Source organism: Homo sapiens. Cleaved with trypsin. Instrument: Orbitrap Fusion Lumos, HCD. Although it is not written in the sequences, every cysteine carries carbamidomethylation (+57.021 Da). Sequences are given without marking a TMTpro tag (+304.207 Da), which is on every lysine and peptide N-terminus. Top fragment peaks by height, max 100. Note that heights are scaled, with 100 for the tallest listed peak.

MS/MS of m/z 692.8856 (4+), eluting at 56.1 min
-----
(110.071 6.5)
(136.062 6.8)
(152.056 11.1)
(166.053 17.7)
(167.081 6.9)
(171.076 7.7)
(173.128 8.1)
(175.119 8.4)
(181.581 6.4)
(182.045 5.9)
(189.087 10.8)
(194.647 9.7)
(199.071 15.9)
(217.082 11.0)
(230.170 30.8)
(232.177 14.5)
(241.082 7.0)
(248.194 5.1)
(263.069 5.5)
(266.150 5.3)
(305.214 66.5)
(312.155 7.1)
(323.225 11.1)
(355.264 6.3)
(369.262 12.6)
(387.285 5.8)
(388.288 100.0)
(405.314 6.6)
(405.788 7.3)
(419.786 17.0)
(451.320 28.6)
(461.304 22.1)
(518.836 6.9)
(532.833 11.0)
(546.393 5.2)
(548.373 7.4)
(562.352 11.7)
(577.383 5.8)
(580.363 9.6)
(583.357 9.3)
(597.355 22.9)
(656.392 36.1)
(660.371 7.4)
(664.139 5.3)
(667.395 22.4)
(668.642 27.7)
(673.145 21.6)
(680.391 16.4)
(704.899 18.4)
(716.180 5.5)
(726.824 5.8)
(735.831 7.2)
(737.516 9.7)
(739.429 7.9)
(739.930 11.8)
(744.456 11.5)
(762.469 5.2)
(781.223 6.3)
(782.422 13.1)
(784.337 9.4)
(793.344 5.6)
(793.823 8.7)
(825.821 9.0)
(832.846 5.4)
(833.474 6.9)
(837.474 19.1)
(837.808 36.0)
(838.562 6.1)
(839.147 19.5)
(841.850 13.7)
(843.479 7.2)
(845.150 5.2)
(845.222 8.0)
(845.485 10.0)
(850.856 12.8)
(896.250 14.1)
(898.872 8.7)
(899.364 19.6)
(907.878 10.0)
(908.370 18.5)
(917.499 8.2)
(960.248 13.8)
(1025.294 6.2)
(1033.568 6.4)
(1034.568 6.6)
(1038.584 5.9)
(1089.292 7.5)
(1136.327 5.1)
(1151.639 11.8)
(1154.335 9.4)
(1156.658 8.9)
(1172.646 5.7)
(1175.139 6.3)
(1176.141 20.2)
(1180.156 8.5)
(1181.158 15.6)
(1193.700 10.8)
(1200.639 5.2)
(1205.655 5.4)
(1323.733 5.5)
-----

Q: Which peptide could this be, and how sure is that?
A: KTPEEPS(+79.97)PKDSEK (almost certain, 99%)

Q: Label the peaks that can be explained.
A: 451.32 (y1); 580.36 (y2); 667.40 (y3); 782.42 (y4); 656.39 (y6 2+); 737.52 (b1); 369.26 (b1 2+); 838.56 (b2); 419.79 (b2 2+); 532.83 (b4 2+); 1193.70 (b5); 597.36 (b5 2+); 562.35 (y2-H2O); 739.43 (y8-H3PO4 2+); 680.39 (b7-H3PO4 2+); 305.21 (cleaved tag); 739.93 (y8-H3PO4 2+ isotope)

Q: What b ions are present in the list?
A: b1, b2, b4 and b5.

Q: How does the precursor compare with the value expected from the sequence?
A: Calc. m/z 692.8861, error -0.7 ppm.

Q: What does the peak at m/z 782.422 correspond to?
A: Ion y4 is the peak at m/z 782.422: the last 4 residues (DSEK), charge 1+.

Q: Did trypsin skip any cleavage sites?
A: 2, namely after K1 and K9.